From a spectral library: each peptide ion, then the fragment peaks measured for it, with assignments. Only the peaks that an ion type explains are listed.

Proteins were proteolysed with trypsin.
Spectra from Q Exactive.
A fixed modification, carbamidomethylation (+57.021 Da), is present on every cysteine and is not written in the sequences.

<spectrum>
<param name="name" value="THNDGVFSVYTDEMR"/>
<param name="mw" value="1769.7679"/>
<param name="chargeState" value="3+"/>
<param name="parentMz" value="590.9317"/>
<ms2>
<pt mz="102.055" intensity="2" annotation="immonium E"/>
<pt mz="110.072" intensity="3" annotation="immonium H"/>
<pt mz="120.081" intensity="100" annotation="immonium F"/>
<pt mz="136.076" intensity="19" annotation="immonium Y"/>
<pt mz="158.093" intensity="5" annotation="y1-NH3"/>
<pt mz="175.119" intensity="8" annotation="y1"/>
<pt mz="239.113" intensity="2" annotation="b2"/>
<pt mz="289.134" intensity="1" annotation="y2-NH3"/>
<pt mz="306.159" intensity="3" annotation="y2"/>
<pt mz="364.187" intensity="3" annotation="int VYT"/>
<pt mz="417.196" intensity="3" annotation="y3-H2O"/>
<pt mz="435.203" intensity="2" annotation="y3"/>
<pt mz="525.205" intensity="2" annotation="b5"/>
<pt mz="550.232" intensity="2" annotation="y4"/>
<pt mz="624.271" intensity="2" annotation="b6"/>
<pt mz="651.271" intensity="6" annotation="y5"/>
<pt mz="840.358" intensity="2" annotation="b8-H2O"/>
</ms2>
</spectrum>
Confidence in the match: confident

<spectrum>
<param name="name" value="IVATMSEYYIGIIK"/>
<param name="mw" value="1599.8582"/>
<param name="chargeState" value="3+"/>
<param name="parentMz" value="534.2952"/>
<ms2>
<pt mz="102.054" intensity="9" annotation="immonium E"/>
<pt mz="104.054" intensity="10" annotation="immonium M"/>
<pt mz="129.103" intensity="11" annotation="y1-H2O"/>
<pt mz="130.087" intensity="7" annotation="y1-NH3"/>
<pt mz="136.076" intensity="100" annotation="immonium Y"/>
<pt mz="147.113" intensity="16" annotation="y1"/>
<pt mz="171.114" intensity="4" annotation="int VA"/>
<pt mz="173.093" intensity="4" annotation="int AT"/>
<pt mz="185.165" intensity="16" annotation="a2"/>
<pt mz="213.159" intensity="11" annotation="b2"/>
<pt mz="217.082" intensity="3" annotation="int SE"/>
<pt mz="260.197" intensity="15" annotation="y2"/>
<pt mz="284.197" intensity="9" annotation="b3"/>
<pt mz="334.177" intensity="6" annotation="int YIG"/>
<pt mz="367.234" intensity="3" annotation="b4-H2O"/>
<pt mz="430.302" intensity="17" annotation="y4"/>
<pt mz="543.387" intensity="14" annotation="y5"/>
<pt mz="706.452" intensity="10" annotation="y6"/>
</ms2>
</spectrum>
Confidence in the match: confident